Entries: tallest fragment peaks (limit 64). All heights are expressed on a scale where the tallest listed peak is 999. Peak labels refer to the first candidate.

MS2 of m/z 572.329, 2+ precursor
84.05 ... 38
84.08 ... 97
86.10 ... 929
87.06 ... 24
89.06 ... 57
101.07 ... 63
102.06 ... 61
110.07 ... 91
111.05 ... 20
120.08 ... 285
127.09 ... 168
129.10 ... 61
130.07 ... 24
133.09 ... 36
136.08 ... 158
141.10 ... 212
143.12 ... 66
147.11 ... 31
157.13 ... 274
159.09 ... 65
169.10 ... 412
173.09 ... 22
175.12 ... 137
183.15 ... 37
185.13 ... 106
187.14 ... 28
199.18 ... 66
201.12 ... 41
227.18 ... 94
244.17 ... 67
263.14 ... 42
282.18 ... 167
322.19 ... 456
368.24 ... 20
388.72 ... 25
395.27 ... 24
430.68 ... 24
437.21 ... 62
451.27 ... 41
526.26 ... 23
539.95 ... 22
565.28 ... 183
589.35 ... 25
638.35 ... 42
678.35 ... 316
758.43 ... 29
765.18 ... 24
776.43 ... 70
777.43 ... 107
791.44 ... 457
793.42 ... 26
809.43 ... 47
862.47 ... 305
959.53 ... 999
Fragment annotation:
175.12,y1 +R
322.19,y2 +F
437.21,y3 +D
565.28,y4 +Q
678.35,y5 +L
791.44,y6 +L
862.47,y7 +A
959.53,y8 +P
185.13,b2 +AL
282.18,b3 +P
157.13,a2
141.10,internal PA-CO
169.10,internal PA
199.18,internal LL-CO
227.18,internal LL
395.27,internal LPAL
638.35,internal PALLQD
84.05,imm(Q-NH3)
86.10,imm(L/I)
101.07,imm(Q)
120.08,imm(F)
Assignment: ALPALLQDFR [confident, 99%]
Formula: C53H86N14O14
Calculated mass: 1142.6448 Da
Explained intensity: 77%
Bond coverage: 8 of 9
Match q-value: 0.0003
Observed mass: 1142.643 Da

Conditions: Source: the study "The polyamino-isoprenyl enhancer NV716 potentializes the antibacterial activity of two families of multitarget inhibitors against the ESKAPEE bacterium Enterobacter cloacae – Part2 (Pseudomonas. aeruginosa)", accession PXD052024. The sample is from Pseudomonas aeruginosa BWHPSA046. Sample conditions: strain: PAO1; material: total cell lysate; extract: streptavidin enrichment of desthiobiotin-clicked proteins. Cleavage enzyme: trypsin. Instrument: Q Exactive Plus. The software merged each recognised isotope cluster into one peak at charge 1.